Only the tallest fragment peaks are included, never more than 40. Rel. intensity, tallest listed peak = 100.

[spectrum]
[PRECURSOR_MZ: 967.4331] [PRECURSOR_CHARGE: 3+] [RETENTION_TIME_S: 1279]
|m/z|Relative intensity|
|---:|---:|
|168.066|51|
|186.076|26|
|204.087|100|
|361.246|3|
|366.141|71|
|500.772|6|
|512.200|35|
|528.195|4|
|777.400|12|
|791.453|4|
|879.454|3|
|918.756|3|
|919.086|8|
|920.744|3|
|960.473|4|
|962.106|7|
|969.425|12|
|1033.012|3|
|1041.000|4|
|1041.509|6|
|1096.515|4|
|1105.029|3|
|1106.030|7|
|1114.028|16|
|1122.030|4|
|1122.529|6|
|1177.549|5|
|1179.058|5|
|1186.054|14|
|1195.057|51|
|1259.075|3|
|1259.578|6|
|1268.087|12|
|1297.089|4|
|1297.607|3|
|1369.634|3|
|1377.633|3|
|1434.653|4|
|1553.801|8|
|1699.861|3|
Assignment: no peptide assigned

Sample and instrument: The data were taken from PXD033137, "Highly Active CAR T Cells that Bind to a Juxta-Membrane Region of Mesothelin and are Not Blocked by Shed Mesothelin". organism=Homo sapiens. Experimental condition: extract: anti-MSLN affinity-purified shed MSLN, trypsin digest; fraction: fraction 4. Protein cleavage by trypsin. Acquisition was done on Orbitrap Fusion.